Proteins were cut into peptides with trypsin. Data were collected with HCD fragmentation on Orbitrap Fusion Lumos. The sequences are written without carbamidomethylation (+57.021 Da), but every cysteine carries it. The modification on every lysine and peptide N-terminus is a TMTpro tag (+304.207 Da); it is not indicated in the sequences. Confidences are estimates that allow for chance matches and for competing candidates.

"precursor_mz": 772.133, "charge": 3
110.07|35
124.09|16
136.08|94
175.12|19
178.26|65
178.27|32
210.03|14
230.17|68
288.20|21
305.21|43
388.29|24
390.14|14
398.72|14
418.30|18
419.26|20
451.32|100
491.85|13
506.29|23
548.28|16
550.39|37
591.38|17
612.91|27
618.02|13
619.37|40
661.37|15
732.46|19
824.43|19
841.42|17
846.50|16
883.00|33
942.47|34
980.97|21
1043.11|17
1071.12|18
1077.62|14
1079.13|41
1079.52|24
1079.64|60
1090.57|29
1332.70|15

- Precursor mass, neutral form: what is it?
  Multiplying (m/z − 1.00728) by 3 gives a neutral mass of 2313.377 Da.

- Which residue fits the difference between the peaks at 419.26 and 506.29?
  The observed gap, 87.03, agrees with the residue mass of serine (S), 87.03.

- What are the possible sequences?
  NSLLNEDLEKVK 99%

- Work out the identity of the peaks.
  305.21 [tag ion], 419.26 [b1], 451.32 [y1], 491.85 [y3^2+], 506.29 [b2], 550.39 [y2], 591.38 [a3], 612.91 [y5^2+], 619.37 [b3], 732.46 [b4], 846.50 [b5], 883.00 [b10^2+], 1090.57 [b7], 1332.70 [b9]

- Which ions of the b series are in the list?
  b1, b2, b3, b4, b5, b7, b9 and b10.

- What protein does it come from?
  Protein kinase C and casein kinase substrate in neurons protein 1 (Pacsin1, Q61644), residues 100 to 111.

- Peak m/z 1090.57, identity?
  m/z 1090.57, ion b7, the first 7 residues (NSLLNED), charge 1+.